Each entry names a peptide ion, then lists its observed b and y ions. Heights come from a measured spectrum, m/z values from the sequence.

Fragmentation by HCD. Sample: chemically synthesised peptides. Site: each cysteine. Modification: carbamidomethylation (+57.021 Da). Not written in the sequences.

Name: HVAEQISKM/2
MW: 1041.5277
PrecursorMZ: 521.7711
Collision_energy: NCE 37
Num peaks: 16
150.058 9 y1
237.135 100 b2
278.153 35 y2
283.140 7 b5^2
308.172 18 b3
365.185 28 y3
383.198 2 b7^2
437.214 34 b4
478.269 11 y4
565.273 89 b5
606.328 5 y5
678.357 32 b6
735.371 3 y6
765.389 15 b7
806.408 27 y7
905.476 11 y8

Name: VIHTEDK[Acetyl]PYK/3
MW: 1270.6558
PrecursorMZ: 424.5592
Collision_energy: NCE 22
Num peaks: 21
147.113 18 y1
204.118 21 y3^2
213.160 2 b2
289.171 4 y4^2
290.658 7 b5^2
310.176 11 y2
346.684 5 y5^2
348.172 7 b6^2
350.219 10 b3
407.229 96 y3
433.224 24 b7^2
451.266 2 b4
461.729 2 y7^2
481.751 1 b8^2
530.259 46 y8^2
577.334 9 y4
586.801 100 y9^2
692.361 10 y5
695.336 10 b6
865.441 14 b7
922.452 10 y7

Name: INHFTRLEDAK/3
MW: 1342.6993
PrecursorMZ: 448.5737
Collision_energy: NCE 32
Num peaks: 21
147.113 55 y1
218.150 100 y2
228.134 8 b2
333.177 5 y3
365.193 11 b3
385.209 4 b6^2
416.730 4 y7^2
462.219 2 y4
490.264 9 y8^2
506.272 2 b8^2
512.262 1 b4
558.793 30 y9^2
563.786 15 b9^2
575.304 3 y5
599.304 6 b10^2
613.309 2 b5
615.815 19 y10^2
731.405 1 y6
769.410 2 b6
832.452 10 y7
979.521 18 y8

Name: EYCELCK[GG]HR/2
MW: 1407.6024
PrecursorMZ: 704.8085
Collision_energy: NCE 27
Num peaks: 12
175.119 41 y1
312.178 38 y2
453.144 26 b3
554.316 36 y3
558.755 100 y7^2
582.186 17 b4
640.287 54 y8^2
714.346 93 y4
827.430 71 y5
956.473 45 y6
1116.504 57 y7
1234.498 22 b8

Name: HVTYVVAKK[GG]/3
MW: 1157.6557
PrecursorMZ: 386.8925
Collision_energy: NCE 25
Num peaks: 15
237.135 44 b2
261.156 10 y1
280.182 5 y4^2
300.661 5 b5^2
338.182 14 b3
385.713 2 b7^2
389.251 11 y2
460.288 35 y3
501.246 100 b4
559.356 34 y4
600.314 71 b5
658.425 4 y5
699.382 8 b6
770.420 5 b7
898.515 2 b8

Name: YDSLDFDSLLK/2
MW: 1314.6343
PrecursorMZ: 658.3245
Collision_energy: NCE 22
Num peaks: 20
147.113 10 y1
260.197 6 y2
279.098 80 b2
366.130 30 b3
373.281 2 y3
460.313 8 y4
479.214 7 b4
519.279 10 y9^2
575.340 13 y5
576.793 1 y10^2
594.241 12 b5
722.408 31 y6
741.309 2 b6
837.435 90 y7
856.336 3 b7
950.519 25 y8
1037.551 100 y9
1056.452 2 b9
1152.578 24 y10
1169.536 4 b10

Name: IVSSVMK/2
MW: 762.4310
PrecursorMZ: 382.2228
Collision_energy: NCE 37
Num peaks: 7
147.113 55 y1
213.160 12 b2
278.153 100 y2
377.222 15 y3
464.254 12 y4
551.286 39 y5
650.354 16 y6

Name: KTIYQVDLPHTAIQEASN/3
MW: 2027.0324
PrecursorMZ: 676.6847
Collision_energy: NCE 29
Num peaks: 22
133.061 100 y1
220.093 38 y2
230.150 2 b2
291.130 4 y3
420.173 1 y4
506.297 2 b4
598.327 3 b10^2
634.356 3 b5
648.315 3 y12^2
648.851 7 b11^2
684.370 21 b12^2
733.424 4 b6
740.912 24 b13^2
804.941 26 b14^2
833.400 3 y8
848.451 10 b7
869.462 34 b15^2
904.981 20 b16^2
948.497 10 b17^2
950.476 4 y17^2
961.535 6 b8
1195.647 1 b10

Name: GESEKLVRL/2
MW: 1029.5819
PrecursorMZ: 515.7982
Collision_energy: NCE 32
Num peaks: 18
132.102 7 y1
187.071 56 b2
274.103 21 b3
288.203 24 y2
314.729 18 y5^2
379.250 3 y6^2
387.271 54 y3
403.146 6 b4
422.766 98 y7^2
450.251 29 b8^2
487.287 15 y8^2
500.355 100 y4
531.241 4 b5
628.450 96 y5
644.325 8 b6
743.393 6 b7
757.493 42 y6
844.525 92 y7

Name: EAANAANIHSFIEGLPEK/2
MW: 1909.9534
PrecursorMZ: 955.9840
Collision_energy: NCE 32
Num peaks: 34
147.113 14 y1
201.087 7 b2
272.124 4 b3
276.155 9 y2
373.208 100 y3
386.167 7 b4
457.204 9 b5
486.292 4 y4
528.241 4 b6
543.314 12 y5
578.803 3 y10^2
642.284 4 b7
672.356 10 y6
692.367 1 y12^2
727.886 3 y13^2
755.368 4 b8
763.404 3 y14^2
820.426 3 y15^2
855.944 5 y16^2
891.463 1 y17^2
892.427 8 b9
932.509 5 y8
979.459 4 b10
1019.541 16 y9
1126.528 5 b11
1156.600 25 y10
1239.612 6 b12
1269.684 7 y11
1368.654 2 b13
1383.727 8 y12
1425.676 8 b14
1454.764 8 y13
1525.801 2 y14
1538.760 12 b15